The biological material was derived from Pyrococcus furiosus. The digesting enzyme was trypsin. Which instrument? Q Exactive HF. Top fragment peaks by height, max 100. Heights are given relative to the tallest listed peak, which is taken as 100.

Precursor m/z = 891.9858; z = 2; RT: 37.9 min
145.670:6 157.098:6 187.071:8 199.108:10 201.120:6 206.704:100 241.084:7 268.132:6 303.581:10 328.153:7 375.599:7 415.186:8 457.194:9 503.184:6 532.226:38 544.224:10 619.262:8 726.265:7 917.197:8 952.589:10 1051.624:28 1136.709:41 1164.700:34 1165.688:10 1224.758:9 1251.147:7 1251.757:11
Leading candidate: IVIRGDNVLAISPTEEG
Certainty: 60%
Fragment annotation:
| m/z | ion |
|---|---|
| 1136.709 | a11+ |
| 532.226 | y5+ |
| 1164.700 | b11+ |
| 1051.624 | b10+ |
| 1251.757 | b12+ |
| 457.194 | internal-PTEE |
| 619.262 | y6+ |
| 187.071 | y2-H2O+ |
| 415.186 | internal-SPTE |
| 328.153 | internal-PTE |